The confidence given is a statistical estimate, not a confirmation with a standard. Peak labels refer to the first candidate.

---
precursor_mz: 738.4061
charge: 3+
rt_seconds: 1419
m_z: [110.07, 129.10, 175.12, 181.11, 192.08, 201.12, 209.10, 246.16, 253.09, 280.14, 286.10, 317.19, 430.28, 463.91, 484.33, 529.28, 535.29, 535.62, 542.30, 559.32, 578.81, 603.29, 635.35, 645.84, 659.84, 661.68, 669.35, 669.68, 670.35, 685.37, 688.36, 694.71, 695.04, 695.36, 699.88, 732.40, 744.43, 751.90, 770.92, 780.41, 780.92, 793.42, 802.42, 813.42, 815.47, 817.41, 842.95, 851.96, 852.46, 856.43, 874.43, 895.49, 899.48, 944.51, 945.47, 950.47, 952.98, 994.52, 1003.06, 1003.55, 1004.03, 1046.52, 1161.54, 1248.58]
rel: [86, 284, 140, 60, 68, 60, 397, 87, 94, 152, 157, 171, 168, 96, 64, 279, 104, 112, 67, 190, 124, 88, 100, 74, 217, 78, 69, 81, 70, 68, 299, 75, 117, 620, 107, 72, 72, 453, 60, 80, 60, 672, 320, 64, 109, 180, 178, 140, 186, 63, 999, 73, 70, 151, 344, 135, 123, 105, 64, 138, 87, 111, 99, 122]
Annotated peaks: 110.07 imm. H, 181.11 a2, 209.10 b2, 280.14 b3, 578.81 b11(2+), 635.35 b12(2+), 699.88 b13(2+), 732.40 parent-H2O(3+), 744.43 y8, 770.92 b15(2+), 815.47 y9, 899.48 b9, 944.51 y10, 1003.06 y20(2+), 1003.55 y20(2+) isotope
Proposed peptide: AHAFSKSAVEKIEAAGGKAEVI
Match confidence: highly likely, 90%
Chemical formula: C98H161N27O31 | Explained intensity: 17% | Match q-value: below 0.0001 | Order taken from the database: A1-H2, F4-V9, E10-K11, G16-I22
Looks chimeric with: HDKRFEHPTGIAITVSDTAGEEEIAAR, 4+, precursor 738.37. Ions: 175.12 y1, 246.16 y2, 253.09 b2, 317.19 y3, 430.28 y4, 559.32 y5, 688.36 y6, 817.41 y7, 874.43 y8, 945.47 y9, 950.47 b7, 1046.52 y10, 1161.54 y11, 1248.58 y12

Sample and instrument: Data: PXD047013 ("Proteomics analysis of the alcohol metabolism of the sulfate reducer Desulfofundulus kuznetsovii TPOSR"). The sample derives from Desulfofundulus sp. TPOSR. Sample details: strain: TPOSR (DSM 110707); genome: GCF_011393055.1; material: cells; treatment: lactate (20 mM) as electron donor; time: mid-exponential phase. The proteins had been digested by trypsin. For these measurements the instrument was Orbitrap Exploris 480 and fragmentation was done by HCD.